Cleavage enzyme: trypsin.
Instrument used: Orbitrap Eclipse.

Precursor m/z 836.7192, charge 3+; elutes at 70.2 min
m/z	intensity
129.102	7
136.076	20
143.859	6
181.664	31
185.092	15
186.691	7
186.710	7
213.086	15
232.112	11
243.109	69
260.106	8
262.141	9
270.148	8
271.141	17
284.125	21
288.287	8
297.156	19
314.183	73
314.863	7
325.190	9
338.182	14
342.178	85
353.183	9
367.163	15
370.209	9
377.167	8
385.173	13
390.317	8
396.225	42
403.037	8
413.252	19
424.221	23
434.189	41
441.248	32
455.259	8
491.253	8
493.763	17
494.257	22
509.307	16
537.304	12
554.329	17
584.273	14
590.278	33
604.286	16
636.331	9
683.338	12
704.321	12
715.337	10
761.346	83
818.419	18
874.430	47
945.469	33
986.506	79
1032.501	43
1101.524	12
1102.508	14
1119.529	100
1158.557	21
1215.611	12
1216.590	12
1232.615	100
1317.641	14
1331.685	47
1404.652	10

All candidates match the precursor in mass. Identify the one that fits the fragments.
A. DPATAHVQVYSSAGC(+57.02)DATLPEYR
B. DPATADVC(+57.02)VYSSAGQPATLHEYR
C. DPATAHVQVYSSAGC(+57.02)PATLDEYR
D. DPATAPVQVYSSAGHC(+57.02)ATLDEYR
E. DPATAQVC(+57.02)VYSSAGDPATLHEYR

Result: E, DPATAQVC(+57.02)VYSSAGDPATLHEYR.

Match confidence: 99%
Ions assigned:
136.076 → imm(Y)
185.092 → a2
213.086 → b2
284.125 → b3
338.182 → y2
367.163 → b4-18
385.173 → b4
493.763 → y8(2+)
584.273 → b6
604.286 → y4
683.338 → b7
818.419 → y6
986.506 → y8
1101.524 → y9
1158.557 → y10
Probable co-eluting peptide: AGNVVLSSAIGNGVGDDK [z=2] - b3 243.109, y2 262.141, b4 342.178, y3 377.167, y4 434.189, b5 441.248, b6 554.329, y6 590.278, y7 704.321, y8 761.346, y9 874.430, y10 945.469, y11 1032.501, y12 1119.529, y13 1232.615, y14 1331.685